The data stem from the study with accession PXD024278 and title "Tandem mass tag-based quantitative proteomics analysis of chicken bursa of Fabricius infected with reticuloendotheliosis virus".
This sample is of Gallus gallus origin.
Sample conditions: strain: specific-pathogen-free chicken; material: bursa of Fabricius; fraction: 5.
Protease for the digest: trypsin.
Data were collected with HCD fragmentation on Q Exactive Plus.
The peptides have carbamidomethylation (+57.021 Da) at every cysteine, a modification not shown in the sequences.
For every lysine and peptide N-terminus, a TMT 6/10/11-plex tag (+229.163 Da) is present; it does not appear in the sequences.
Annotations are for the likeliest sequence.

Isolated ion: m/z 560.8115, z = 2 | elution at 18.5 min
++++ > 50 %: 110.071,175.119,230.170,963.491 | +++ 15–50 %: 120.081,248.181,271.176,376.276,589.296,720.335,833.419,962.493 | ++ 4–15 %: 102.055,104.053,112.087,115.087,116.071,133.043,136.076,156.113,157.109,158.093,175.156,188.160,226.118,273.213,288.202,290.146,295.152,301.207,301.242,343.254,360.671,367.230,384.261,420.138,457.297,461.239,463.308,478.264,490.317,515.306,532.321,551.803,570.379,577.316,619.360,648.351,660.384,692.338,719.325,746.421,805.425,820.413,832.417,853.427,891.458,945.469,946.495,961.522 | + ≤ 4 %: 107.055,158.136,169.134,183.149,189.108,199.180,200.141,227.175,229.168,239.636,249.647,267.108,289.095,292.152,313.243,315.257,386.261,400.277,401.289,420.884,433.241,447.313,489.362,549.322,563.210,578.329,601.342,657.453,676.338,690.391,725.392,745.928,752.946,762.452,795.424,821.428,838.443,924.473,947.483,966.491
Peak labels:
ion	m/z
y1	175.119
y2	288.202
y3	401.289
y4	532.321
y5	660.384
y6	820.413
b1	301.207
b2	461.239
b3	589.296
b4	720.335
b5	833.419
b6	946.495
y1-H2O	157.109
y1-NH3	158.093
y2-NH3	271.176
y3-NH3	384.261
y4-NH3	515.306
a1	273.213
a2	433.241
a4	692.338
a5	805.425
parent-H2O++	551.803
int(CQM)	420.138
imm(M)	104.053
imm(R-NH3)	112.087
imm(C(cam))	133.043
intact tag	230.170
Proposed peptide: ACQMLLR, probability 99%
Elemental formula: C44[13C]4H86N13[15N]O12S2; Theoretical neutral mass: 1119.6096 Da; Precursor mass error: -1.0 ppm; Bond coverage: 6 of 6; Source protein: Vav guanine nucleotide exchange factor 1 (LOC107050724, A0A8V0XJF3); Protein positions: 531-537; Precursor neutral mass: 1119.608 Da; Order taken from the database: none